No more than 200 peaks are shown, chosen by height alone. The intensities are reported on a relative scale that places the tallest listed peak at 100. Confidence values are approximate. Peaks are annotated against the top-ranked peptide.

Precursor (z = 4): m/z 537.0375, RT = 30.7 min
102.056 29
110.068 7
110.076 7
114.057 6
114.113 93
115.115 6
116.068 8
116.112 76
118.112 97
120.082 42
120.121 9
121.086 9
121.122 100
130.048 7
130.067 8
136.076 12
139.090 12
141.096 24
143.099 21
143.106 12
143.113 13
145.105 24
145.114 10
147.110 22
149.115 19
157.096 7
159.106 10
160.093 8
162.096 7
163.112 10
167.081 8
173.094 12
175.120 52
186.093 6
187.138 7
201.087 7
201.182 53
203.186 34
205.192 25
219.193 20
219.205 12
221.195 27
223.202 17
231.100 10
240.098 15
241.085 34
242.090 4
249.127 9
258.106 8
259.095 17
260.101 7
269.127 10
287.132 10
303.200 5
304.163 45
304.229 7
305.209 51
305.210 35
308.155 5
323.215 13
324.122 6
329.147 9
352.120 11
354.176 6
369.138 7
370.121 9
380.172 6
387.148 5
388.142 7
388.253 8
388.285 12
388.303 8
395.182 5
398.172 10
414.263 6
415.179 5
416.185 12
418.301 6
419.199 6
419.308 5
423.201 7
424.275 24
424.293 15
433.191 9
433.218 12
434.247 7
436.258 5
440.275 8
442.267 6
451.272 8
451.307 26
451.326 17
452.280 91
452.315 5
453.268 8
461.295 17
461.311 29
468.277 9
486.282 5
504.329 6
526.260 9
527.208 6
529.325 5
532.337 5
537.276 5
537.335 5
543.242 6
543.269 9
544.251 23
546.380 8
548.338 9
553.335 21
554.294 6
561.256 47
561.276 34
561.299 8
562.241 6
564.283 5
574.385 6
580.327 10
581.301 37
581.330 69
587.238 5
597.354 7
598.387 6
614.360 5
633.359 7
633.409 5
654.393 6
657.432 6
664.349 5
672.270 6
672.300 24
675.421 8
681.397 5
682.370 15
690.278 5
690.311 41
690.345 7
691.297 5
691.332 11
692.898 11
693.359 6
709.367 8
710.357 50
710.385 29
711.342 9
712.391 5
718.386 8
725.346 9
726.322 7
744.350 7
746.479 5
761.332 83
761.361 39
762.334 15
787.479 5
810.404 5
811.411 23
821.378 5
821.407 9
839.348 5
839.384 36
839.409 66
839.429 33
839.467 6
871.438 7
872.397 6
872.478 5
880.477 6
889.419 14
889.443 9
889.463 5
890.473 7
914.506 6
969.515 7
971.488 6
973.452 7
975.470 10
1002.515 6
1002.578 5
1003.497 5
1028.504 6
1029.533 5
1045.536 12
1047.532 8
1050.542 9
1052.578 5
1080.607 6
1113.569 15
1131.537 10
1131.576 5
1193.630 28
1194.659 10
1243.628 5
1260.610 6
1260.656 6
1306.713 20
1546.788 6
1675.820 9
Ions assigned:
102.056 → imm E
114.113 → reporter ion
115.115 → reporter ion
116.112 → reporter ion
118.112 → reporter ion
120.121 → reporter ion
121.122 → reporter ion
175.120 → y1
287.132 → y2-NH3
304.163 → y2
305.210 → tag ion
329.147 → internal AEQ
369.138 → internal EQE-H2O
387.148 → internal EQE
416.185 → y3-NH3
424.293 → a1
452.280 → b1
543.242 → y4-H2O
553.335 → a2
561.256 → y4
581.330 → b2
672.300 → y5-H2O
682.370 → a3
690.311 → y5
692.898 → b6²⁺
709.367 → y9-H2O²⁺
710.357 → b3
718.386 → y9²⁺
761.332 → y6
762.334 → y6 13C
811.411 → a4
821.407 → b4-H2O
839.409 → b4
1193.630 → y7
1306.713 → y8
1546.788 → y10-H2O
1675.820 → y11-H2O
Possible sequences:
1) (+304.21)-FEEEIK(+304.21)AEQEER - 99%
Modified residues: an iTRAQ 8-plex tag on the N-terminus and an iTRAQ 8-plex tag on K6; Chemical formula: C79[13C]14H149N23[15N]2O32; Theoretical neutral mass: 2144.1211 Da; Protein match: EF-hand domain-containing protein (EFHD2, A0ABI8AK86); Position in protein: 208-219; Precursor neutral mass: 2144.121 Da; Order taken from the database: Q9-E10

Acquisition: Source species: Felis catus. The sample: time: 7 days post-infection. Proteolysis was carried out with trypsin. Tandem mass spectra were obtained on TripleTOF 5600.